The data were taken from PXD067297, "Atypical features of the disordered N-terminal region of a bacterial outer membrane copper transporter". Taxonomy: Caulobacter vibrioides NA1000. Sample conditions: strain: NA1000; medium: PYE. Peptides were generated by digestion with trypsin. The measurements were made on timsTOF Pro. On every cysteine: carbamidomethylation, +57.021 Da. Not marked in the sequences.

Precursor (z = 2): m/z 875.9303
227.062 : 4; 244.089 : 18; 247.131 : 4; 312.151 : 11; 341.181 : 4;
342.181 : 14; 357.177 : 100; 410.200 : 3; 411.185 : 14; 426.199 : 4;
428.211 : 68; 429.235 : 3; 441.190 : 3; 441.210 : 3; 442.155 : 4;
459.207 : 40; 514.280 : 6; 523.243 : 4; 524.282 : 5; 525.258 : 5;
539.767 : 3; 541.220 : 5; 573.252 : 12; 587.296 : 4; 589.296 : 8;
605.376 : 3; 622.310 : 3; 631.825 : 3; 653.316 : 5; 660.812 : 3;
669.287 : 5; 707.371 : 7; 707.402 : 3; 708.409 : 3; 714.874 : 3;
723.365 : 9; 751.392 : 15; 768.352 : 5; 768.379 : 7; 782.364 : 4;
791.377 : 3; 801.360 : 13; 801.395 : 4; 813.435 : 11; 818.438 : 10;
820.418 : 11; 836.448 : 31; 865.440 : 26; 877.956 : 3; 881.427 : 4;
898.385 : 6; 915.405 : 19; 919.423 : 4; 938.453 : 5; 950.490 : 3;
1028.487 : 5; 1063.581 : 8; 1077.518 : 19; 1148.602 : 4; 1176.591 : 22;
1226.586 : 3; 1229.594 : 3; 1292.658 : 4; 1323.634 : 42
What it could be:
1. DQIAPPTINLDNPDVE - 99%
Modifications: none
Calculated monoisotopic mass: 1749.8421 Da
Share of listed intensity explained: 62%
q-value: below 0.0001
Cleavage: one end was not made by the enzyme
Interpreted peaks: 244.09 b2; 247.13 y2; 357.18 b3; 410.20 b4-H2O; 411.19 b4-NH3; 426.20 int(NPDV); 428.21 b4; 441.19 y4-H2O; 442.16 int(DNPD); 459.21 y4; 525.26 b5; 573.25 y5; 622.31 b6; 723.37 b7; 801.36 y7; 818.44 b8-H2O; 836.45 b8; 898.39 y8-NH3; 915.41 y8; 950.49 b9; 1028.49 y9; 1063.58 b10; 1226.59 y11; 1292.66 b12; 1323.63 y12